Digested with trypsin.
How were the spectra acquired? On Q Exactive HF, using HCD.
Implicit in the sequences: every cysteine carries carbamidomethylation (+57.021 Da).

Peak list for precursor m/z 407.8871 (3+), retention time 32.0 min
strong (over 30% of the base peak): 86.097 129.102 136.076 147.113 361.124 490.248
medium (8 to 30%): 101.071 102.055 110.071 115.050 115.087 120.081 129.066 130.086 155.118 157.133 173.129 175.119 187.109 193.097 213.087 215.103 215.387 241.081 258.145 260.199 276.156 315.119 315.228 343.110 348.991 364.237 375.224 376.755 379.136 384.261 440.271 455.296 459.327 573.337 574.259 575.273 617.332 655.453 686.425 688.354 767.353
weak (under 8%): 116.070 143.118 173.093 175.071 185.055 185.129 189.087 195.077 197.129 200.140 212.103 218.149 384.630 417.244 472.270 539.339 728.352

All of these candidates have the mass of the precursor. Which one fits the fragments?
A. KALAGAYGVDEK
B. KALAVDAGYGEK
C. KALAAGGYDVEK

C.

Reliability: very strong, 99%
Interpreted peaks: imm Y (136.076), imm L/I (86.097), y1-H2O (129.102), y1 (147.113), y4 (490.248), b4 (384.261), y1-NH3 (130.086), imm E (102.055), y2-H2O (258.145), y2 (276.156), y3 (375.224), b5 (455.296), y7 (767.353), b2 (200.140)